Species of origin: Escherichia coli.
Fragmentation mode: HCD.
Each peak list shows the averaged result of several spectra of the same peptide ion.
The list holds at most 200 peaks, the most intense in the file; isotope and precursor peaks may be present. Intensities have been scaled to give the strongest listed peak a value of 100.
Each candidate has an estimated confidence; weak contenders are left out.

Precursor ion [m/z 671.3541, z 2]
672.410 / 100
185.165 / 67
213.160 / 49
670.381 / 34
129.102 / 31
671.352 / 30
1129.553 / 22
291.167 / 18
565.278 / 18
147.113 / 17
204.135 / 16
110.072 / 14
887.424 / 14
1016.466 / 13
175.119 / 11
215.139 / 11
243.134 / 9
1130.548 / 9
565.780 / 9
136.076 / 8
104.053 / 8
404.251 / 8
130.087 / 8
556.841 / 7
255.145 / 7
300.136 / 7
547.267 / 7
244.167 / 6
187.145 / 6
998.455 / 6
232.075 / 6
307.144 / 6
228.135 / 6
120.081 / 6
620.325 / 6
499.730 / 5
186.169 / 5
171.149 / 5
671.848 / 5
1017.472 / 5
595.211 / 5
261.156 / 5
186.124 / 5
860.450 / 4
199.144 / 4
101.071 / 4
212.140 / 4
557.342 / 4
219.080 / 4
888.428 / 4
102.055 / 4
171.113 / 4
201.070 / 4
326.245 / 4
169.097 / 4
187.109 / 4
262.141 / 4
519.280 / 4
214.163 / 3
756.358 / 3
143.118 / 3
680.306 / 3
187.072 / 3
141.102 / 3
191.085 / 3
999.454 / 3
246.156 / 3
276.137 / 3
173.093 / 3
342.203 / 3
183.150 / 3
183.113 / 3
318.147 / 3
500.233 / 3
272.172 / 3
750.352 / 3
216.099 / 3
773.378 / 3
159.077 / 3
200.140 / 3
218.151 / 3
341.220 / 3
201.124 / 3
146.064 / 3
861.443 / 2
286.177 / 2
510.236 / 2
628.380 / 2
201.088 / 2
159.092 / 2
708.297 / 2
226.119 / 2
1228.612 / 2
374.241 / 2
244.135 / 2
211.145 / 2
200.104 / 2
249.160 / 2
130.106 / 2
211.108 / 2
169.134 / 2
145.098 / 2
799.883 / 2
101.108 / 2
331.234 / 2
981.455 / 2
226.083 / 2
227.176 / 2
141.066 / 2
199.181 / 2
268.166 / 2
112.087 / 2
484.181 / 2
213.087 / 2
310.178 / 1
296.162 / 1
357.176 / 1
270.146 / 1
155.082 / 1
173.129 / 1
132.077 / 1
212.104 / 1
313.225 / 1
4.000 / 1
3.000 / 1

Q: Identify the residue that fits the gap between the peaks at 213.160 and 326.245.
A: The peaks are 113.085 apart, matching leucine or isoleucine (L/I) with residue mass 113.084.

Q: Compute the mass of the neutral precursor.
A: Taking the proton mass 1.00728 off the m/z and then multiplying by 2 gives 1340.694 Da.

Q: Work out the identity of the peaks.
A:
mz,ion
147.113,y(1) +K
204.135,y(2) +G
291.167,y(3) +S
404.251,y(4) +I
519.280,y(5) +D
620.325,y(6) +T
773.378,y(7) +H[Oxidation]
887.424,y(8) +N
1016.466,y(9) +E
1129.553,y(10) +L
565.278,y(10)++
1228.612,y(11) +V
213.160,b(2) +IV
326.245,b(3) +L
129.102,y(1)-H2O
130.087,y(1)-NH3
186.124,y(2)-H2O
187.109,y(2)-NH3
756.358,y(7)-NH3
998.455,y(9)-H2O
499.730,y(9)-H2O++
185.165,a(2)
671.352,precursor++
173.129,IS-CO internal
183.113,IS-H2O internal
201.124,IS internal
215.139,LE-CO internal
243.134,LE internal
342.203,VLE internal
357.176,LEN internal
484.181,NH[Oxidation]TD internal
510.236,LENH[Oxidation] internal
101.108,immonium K
102.055,immonium E
110.072,immonium H
130.106,y(1)-H2O M+1
186.169,a(2) M+1
214.163,b(2) M+1
244.135,LE internal M+1
500.233,y(9)-H2O++ M+1
565.780,y(10)++ M+1
671.848,precursor++ M+1
888.428,y(8) M+1
999.454,y(9)-H2O M+1
1017.472,y(9) M+1
1130.548,y(10) M+1

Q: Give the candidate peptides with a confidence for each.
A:
1. IVLENH[Oxidation]TDISGK 0.99